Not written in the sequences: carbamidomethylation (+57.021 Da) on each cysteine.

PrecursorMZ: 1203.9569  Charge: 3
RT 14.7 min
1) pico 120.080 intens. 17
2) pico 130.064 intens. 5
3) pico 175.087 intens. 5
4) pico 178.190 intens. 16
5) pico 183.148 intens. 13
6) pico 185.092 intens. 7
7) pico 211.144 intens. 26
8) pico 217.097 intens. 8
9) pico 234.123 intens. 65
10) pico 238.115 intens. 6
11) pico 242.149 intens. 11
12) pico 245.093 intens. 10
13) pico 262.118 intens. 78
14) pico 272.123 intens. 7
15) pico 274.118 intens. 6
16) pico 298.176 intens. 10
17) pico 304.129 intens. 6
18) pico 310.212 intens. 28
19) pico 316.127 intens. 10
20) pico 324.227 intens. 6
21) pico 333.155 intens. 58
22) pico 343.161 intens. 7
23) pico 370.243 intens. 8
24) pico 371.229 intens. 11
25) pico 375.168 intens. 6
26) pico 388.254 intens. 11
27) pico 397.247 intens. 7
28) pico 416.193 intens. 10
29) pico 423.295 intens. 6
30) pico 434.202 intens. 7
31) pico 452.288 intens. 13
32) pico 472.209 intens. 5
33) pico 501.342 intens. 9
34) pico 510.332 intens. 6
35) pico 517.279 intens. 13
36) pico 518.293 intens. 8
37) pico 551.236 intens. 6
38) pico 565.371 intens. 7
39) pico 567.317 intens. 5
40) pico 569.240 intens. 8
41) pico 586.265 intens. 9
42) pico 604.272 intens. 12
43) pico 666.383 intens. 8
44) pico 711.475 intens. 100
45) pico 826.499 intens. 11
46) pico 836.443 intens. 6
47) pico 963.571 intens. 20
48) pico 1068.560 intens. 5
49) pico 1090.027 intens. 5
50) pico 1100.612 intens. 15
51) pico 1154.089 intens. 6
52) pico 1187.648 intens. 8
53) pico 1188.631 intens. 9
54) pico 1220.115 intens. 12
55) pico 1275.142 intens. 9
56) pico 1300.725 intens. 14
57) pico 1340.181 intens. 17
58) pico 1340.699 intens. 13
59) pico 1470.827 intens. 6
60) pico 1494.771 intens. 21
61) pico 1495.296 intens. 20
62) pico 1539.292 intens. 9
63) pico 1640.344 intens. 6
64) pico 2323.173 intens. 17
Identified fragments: 120.08 (immonium F); 183.15 (int(PL-28)); 185.09 (int(SP)); 211.14 (int(PL)); 234.12 (a2); 242.15 (int(LQ)); 245.09 (b2-17); 262.12 (b2); 298.18 (int(SPL)); 310.21 (int(PLV)); 316.13 (b3-17); 324.23 (int(PLL)); 333.16 (b3); 370.24 (y3-18); 371.23 (y3-17); 388.25 (y3); 416.19 (b4-18); 423.30 (int(PLVL)); 434.20 (b4); 452.29 (int(PLLQ)); 501.34 (y4); 565.37 (int(PLLQI)); 604.27 (b6-18); 666.38 (int(PLVLQD)); 711.48 (y6); 826.50 (y7); 963.57 (y8); 1100.61 (y9); 1187.65 (y10); 1275.14 (y23-17(2+)); 1300.73 (y11); 1340.18 (y24(2+)); 1470.83 (y13); 1494.77 (y27(2+)); 2323.17 (y21)
Best candidate: NFATTSPLVLQDSTFNTTSNGILSHHDPLLQIK (prob. 90%)
Modified residues: none
Chemical formula: C160H253N43O52
Monoisotopic mass: 3608.8475 Da
Precursor mass error: +0.4 ppm
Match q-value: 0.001

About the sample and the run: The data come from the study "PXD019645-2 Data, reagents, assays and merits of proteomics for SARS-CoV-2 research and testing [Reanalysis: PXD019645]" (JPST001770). The proteins had been digested by trypsin. Instrument used: Orbitrap Fusion Lumos.